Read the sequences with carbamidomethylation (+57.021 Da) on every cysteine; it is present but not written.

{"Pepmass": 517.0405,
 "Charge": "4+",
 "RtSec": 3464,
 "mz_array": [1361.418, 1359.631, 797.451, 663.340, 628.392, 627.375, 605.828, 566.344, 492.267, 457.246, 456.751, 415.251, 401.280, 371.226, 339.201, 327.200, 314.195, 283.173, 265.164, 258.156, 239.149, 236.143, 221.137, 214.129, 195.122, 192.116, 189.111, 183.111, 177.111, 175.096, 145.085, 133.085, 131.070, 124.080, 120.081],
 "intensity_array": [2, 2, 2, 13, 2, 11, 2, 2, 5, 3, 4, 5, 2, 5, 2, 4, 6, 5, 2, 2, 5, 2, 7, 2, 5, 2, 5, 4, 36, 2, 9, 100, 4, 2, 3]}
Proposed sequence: RREEIIDALNDLPELIR, 90%
Elemental formula: C89H153N27O29
Precursor error: +0.1 ppm
Share of listed intensity explained: 16%
Cleavages seen: 7 of 16
Source protein: glutamine--fructose-6-phosphate transaminase (isomerizing) (gfat-1, Q19130)
Protein positions: 545-561
Protein's organism: Caenorhabditis elegans
Residues the ladder does not order: R1-I6, L9-N10, P13-E14, L15-R17
Peak labels:
* 663.340 = b11 2+
* 627.375 = y5
* 314.195 = y5 2+
* 492.267 = b8 2+
* 456.751 = b7 2+
* 605.828 = b10 2+
* 797.451 = b6
* 401.280 = y3

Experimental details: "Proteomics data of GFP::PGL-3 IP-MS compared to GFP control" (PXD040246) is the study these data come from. The sample was prepared from Caenorhabditis elegans. Sample details: material: embryos; treatment: heat stress (26 °C); extract: GFP-Trap immunoprecipitation. Proteins were subjected to digestion with trypsin. Peptides were fragmented with HCD and the spectra were recorded on Orbitrap Exploris 480.